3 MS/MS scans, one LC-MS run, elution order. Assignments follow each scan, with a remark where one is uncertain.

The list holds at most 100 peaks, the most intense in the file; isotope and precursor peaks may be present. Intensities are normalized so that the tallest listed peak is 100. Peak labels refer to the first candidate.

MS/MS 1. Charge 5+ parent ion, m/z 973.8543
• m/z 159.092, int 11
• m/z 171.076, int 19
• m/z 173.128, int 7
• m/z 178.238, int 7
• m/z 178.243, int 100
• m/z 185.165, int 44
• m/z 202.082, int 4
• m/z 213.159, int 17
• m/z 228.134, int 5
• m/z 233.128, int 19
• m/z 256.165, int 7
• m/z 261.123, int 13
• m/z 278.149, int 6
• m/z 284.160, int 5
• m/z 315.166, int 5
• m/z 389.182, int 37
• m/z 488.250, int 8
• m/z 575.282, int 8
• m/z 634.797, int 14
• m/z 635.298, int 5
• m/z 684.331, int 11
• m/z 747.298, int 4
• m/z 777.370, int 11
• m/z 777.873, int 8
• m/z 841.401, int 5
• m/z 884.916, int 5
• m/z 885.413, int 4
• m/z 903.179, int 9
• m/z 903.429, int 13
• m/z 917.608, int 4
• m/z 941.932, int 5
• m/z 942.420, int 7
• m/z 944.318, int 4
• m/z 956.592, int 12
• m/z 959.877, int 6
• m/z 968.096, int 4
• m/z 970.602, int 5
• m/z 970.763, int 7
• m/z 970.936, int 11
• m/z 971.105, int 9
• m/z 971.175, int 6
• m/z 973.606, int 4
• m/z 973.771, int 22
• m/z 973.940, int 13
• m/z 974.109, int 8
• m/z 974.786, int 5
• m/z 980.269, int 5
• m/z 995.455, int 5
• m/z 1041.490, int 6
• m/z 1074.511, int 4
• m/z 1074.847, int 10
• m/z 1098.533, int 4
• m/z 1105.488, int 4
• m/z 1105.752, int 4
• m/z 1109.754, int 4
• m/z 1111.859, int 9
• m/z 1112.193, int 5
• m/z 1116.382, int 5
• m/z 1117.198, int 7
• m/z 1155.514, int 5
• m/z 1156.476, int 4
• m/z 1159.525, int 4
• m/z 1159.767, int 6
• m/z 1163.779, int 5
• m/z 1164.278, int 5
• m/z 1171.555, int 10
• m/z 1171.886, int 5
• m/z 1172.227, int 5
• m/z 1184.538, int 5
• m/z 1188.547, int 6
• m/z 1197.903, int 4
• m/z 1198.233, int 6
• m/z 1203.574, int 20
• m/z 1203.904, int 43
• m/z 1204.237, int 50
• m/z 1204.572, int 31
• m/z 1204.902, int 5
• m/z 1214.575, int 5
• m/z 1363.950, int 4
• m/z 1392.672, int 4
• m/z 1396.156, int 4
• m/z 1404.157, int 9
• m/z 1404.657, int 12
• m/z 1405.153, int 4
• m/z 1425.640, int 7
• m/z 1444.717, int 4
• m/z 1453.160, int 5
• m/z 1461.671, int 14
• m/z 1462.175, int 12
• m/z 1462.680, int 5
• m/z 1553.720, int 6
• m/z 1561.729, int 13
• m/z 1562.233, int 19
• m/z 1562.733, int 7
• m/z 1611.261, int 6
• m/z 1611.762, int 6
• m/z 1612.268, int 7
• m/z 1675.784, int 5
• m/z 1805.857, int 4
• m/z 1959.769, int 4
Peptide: no confident match
Neutral mass: 4864.235 Da

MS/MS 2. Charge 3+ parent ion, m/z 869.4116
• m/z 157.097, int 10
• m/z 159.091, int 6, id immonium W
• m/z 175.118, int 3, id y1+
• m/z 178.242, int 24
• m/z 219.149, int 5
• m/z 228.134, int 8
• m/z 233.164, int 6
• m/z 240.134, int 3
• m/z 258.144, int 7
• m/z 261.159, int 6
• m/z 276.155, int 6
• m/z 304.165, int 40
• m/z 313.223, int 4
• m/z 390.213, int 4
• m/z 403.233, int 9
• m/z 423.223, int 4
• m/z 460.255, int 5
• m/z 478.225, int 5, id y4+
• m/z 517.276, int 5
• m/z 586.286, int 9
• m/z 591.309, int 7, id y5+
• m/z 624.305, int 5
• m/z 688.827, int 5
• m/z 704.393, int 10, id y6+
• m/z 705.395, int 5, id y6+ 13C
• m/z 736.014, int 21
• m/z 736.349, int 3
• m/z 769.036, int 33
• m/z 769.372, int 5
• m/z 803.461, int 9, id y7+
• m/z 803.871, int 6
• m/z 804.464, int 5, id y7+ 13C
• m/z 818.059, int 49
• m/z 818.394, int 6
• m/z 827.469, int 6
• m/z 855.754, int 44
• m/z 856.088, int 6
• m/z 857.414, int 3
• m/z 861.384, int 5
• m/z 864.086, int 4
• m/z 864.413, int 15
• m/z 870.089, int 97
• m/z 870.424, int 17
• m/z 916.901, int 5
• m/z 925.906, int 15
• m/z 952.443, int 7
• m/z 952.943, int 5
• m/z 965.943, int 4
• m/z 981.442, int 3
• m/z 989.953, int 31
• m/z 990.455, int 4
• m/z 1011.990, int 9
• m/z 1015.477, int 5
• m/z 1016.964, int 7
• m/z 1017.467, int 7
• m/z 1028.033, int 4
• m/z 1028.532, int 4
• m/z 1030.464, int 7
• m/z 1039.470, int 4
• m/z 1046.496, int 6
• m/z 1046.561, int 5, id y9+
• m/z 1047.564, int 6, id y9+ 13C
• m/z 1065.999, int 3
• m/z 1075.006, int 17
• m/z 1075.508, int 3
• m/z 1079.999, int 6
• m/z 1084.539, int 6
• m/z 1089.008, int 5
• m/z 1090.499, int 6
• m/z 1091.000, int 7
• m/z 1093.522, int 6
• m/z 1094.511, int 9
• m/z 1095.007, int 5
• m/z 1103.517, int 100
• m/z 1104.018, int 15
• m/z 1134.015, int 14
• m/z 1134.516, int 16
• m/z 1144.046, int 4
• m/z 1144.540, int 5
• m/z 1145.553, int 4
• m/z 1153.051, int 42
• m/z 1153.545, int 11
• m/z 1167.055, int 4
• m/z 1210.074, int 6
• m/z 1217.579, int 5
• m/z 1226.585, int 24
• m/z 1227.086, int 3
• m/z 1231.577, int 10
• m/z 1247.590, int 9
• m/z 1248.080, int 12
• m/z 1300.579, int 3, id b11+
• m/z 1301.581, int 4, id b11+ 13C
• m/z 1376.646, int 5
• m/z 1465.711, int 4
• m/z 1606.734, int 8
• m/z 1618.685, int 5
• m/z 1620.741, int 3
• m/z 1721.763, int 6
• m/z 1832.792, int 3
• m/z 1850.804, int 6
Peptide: SSSYTRQEFVDMEGWVLLSTDR
Match confidence: probable
Backbone bonds with an ion: 7 of 21 | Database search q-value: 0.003 | Neutral mass: 2605.213 Da

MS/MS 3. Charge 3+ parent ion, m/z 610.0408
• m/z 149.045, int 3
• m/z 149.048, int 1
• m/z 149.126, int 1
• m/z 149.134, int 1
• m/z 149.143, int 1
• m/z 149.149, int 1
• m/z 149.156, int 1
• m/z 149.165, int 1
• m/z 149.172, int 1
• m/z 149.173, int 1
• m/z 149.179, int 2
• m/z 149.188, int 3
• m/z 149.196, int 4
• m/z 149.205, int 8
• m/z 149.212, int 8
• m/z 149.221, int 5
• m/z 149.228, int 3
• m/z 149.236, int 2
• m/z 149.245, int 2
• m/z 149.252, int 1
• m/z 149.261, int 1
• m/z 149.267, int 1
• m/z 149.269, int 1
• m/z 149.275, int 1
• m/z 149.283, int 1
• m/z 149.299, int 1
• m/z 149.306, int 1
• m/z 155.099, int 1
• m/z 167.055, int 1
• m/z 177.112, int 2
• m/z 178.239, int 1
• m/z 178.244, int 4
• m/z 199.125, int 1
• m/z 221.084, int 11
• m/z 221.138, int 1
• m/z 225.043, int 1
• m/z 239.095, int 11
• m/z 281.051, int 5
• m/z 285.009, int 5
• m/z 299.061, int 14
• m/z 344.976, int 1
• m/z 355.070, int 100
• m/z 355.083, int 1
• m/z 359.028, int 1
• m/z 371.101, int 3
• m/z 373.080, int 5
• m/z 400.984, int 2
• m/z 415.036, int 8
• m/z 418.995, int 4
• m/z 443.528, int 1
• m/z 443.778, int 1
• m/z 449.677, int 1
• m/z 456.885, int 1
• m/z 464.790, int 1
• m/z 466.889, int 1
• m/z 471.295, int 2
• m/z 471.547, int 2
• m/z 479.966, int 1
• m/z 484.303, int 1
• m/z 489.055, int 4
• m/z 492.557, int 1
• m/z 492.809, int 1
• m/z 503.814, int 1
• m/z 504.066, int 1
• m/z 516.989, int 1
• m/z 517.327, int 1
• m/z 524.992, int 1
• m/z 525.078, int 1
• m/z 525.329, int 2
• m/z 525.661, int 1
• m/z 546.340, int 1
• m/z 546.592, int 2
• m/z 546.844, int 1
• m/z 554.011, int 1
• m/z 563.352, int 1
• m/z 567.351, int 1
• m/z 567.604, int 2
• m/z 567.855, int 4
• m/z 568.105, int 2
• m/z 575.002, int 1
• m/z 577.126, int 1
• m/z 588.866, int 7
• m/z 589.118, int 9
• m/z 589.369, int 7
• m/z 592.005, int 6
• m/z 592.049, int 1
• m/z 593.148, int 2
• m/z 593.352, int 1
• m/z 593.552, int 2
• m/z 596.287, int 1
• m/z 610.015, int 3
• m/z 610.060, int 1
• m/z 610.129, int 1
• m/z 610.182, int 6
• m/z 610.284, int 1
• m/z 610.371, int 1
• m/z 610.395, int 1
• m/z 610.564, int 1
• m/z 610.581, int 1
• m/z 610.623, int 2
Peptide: not identified
Neutral mass: 1827.101 Da

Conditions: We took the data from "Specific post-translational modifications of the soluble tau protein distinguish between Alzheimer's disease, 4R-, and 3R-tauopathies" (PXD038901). Source species: Homo sapiens. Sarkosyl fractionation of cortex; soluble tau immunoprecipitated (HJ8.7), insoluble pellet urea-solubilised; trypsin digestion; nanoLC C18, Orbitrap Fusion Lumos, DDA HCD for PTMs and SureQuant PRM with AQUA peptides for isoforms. Protease for the digest: trypsin. Run on Orbitrap Fusion Lumos, fragmented with HCD.